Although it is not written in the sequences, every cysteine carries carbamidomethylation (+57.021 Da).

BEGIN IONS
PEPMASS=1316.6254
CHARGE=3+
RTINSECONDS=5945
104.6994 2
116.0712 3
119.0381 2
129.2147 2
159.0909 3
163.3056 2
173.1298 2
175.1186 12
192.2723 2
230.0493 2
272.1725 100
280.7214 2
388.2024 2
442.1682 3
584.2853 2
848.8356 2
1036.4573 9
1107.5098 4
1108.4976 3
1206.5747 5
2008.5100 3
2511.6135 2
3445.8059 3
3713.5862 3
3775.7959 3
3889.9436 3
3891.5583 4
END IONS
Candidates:
- DGWTVETLLGGVGPNFYGANDFFNAVVAGNTTFEDPR: 0.60
Ions assigned: imm(W) (159.0909), y1 (175.1186), y2 (272.1725), b4-H2O (442.1682), y9 (1036.4573), y10 (1107.5098), y11 (1206.5747), y35 (3775.7959)

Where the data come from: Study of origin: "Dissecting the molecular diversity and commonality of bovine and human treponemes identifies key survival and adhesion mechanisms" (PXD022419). The sample: material: cell pellet. Proteolysis: trypsin. The mass spectrometer used for acquisition was Q Exactive.